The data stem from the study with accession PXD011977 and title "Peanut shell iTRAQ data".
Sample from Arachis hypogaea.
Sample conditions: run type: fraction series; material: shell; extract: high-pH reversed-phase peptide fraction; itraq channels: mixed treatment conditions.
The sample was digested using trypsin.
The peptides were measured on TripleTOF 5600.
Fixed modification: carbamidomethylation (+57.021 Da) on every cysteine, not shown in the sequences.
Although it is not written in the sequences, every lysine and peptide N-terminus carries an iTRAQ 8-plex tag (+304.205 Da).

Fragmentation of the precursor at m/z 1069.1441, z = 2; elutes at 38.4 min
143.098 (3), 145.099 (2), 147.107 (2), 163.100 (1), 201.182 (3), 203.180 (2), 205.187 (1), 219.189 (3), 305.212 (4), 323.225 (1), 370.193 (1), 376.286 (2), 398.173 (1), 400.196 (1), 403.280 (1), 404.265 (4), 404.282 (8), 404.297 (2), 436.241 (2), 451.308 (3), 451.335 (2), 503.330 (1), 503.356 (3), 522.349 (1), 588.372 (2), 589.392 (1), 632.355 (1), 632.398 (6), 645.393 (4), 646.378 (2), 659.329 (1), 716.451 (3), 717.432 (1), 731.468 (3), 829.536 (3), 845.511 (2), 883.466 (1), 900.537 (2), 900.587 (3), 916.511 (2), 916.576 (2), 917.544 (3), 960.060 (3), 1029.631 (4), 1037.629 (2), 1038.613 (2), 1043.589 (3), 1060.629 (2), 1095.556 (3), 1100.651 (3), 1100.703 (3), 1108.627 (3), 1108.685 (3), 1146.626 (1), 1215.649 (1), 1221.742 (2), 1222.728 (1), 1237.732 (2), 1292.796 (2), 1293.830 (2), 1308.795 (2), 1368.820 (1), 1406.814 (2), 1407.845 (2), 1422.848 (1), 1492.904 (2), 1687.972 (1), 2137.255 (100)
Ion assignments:
588.372 y(2)
645.393 y(3)
716.451 y(4)
829.536 y(5)
1037.629 y(7)
1108.685 y(8)
1221.742 y(9)
1292.796 y(10)
1406.814 y(11)
404.282 b(1)
503.356 b(2)
632.398 b(3)
731.468 b(4)
845.511 b(5)
1029.631 b(7)
1100.651 b(8)
1237.732 b(9)
1308.795 b(10)
1492.904 b(12)
646.378 b(10)-17^2+
376.286 a(1)
1060.629 precursor-17^2+
ID: VVEVNALAHALAGHK - 0.99
Modifications: only the fixed ones; Molecular formula: C82[13C]14H161N27[15N]2O25; Calculated monoisotopic mass: 2136.2629 Da; Mass error: +5.0 ppm; Matched intensity: 25%; Bonds covered: 13 of 14; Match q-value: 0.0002; Observed mass: 2136.274 Da; Order taken from the database: H14-K15